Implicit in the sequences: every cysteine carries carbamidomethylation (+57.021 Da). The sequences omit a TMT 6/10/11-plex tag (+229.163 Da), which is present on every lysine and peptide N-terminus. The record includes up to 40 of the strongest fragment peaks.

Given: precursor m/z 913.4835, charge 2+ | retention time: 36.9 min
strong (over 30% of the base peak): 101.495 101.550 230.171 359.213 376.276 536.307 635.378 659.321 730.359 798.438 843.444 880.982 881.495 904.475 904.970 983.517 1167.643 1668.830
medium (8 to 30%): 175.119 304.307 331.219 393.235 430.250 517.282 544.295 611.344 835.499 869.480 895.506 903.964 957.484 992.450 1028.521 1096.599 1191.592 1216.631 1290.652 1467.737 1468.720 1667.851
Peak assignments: 376.276 is y1, 536.307 is y2, 635.378 is y3, 798.438 is y4, 869.480 is y5, 983.517 is y6, 1096.599 is y7, 1167.643 is y8, 1467.737 is y11, 359.213 is b1, 430.250 is b2, 544.295 is b3, 659.321 is b4, 730.359 is b5, 843.444 is b6, 957.484 is b7, 1028.521 is b8, 1191.592 is b9, 1290.652 is b10, 331.219 is a1, 904.475 is precursor-H2O++, 904.970 is precursor-NH3++, 230.171 is cleaved tag
Potential peptides:
1. EANDALNAYVCK, confident
Molecular formula: C73[13C]8H130N18[15N]2O25S
Calculated monoisotopic mass: 1824.9446 Da
Precursor error: +4.3 ppm
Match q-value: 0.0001
Precursor neutral mass: 1824.952 Da
Order not shown by the fragments: none

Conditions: The biological source of the sample is Rattus norvegicus. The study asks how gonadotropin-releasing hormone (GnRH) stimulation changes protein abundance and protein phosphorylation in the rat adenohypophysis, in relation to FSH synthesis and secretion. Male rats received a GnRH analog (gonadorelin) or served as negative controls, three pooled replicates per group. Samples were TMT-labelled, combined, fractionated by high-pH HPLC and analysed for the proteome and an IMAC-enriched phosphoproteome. Experimental condition: material: adenohypophysis; multiplexed conditions: negative control and GnRH (gonadorelin) treated. The protease here was trypsin. Instrument = Q Exactive HF; fragmentation = HCD.